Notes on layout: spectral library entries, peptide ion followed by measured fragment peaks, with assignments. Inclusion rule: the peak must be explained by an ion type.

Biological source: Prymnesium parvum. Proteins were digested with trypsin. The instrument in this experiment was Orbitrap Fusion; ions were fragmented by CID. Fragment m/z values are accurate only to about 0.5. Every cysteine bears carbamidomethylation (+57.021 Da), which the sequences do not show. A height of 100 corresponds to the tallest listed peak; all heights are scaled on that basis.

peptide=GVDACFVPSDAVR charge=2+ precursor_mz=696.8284
272.09 3 b3
315.25 3 a4
343.14 6 b4
503.20 11 b5
547.25 3 y5
644.38 100 y6
650.26 12 b6
731.35 5 b7-H2O
743.41 15 y7
749.38 46 b7
890.49 11 y8
915.50 13 b9-H2O
1050.45 3 y9
1219.47 4 y11-NH3
Certainty: 99%

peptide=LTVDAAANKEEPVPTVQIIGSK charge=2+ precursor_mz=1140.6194
404.23 15 y4
500.16 12 b5
517.13 8 y5
553.11 7 b6-H2O
624.29 10 b7-H2O
645.26 12 y6
739.32 9 b8-NH3
855.52 22 y16^2
926.67 36 y18^2
942.62 100 y9
943.61 15 y9+i
1131.79 9 p-H2O^2
1142.67 9 b11
1267.79 22 y12
1338.64 79 b13
1339.65 14 b13+i
1396.72 37 y13
1524.84 25 y14
1635.76 9 b16
1638.85 10 y15
1692.93 11 y16-NH3
1876.87 16 b18
1877.76 11 b18+i
Certainty: 99%

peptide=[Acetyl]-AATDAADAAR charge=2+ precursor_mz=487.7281
175.15 51 y1
185.11 47 b2
246.16 53 y2
258.13 12 a3
286.10 39 b3
300.19 32 y3-NH3
317.16 36 y3
396.15 41 y8^2
401.18 25 b4
431.24 15 y9^2
432.24 100 y4
472.20 72 b5
503.31 68 y5
543.21 55 b6
630.28 17 a7
689.36 33 y7
729.26 12 b8
800.35 18 b9
Certainty: 99%